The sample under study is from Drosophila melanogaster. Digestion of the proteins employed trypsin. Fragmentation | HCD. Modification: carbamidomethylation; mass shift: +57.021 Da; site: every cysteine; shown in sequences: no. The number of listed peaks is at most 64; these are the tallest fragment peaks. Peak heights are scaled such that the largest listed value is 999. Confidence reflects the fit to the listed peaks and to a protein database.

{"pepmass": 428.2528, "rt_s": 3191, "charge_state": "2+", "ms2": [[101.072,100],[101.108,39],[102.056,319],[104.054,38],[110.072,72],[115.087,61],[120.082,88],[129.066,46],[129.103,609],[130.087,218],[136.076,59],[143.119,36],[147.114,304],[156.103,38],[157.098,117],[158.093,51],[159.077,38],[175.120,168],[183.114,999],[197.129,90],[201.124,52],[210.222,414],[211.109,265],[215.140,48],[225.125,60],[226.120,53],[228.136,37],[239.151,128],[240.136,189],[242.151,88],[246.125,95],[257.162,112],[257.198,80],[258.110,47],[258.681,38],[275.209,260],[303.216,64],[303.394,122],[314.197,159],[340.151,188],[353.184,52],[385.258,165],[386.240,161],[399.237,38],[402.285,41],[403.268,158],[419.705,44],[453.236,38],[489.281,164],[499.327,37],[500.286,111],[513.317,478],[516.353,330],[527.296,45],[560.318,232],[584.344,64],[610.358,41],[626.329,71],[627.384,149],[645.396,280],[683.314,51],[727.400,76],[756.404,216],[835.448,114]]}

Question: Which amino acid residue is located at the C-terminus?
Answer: Lysine (K)

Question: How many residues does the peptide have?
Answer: Number of residues: 7.

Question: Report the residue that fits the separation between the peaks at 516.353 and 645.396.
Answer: The step is 129.043; glutamate (E) has residue mass 129.043 and matches it.

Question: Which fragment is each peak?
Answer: 147.114 y(1), 275.209 y(2), 403.268 y(3), 516.353 y(4), 258.681 y(4)++, 645.396 y(5), 211.109 b(2), 340.151 b(3), 453.236 b(4), 129.103 y(1)-H2O, 130.087 y(1)-NH3, 257.198 y(2)-H2O, 385.258 y(3)-H2O, 386.240 y(3)-NH3, 499.327 y(4)-NH3, 627.384 y(5)-H2O, 314.197 y(5)-H2O++, 183.114 a(2), 101.072 imm. Q, 101.108 imm. K, 102.056 imm. E

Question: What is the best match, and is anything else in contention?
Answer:
#1 (pyro)-QVELQKK - 0.99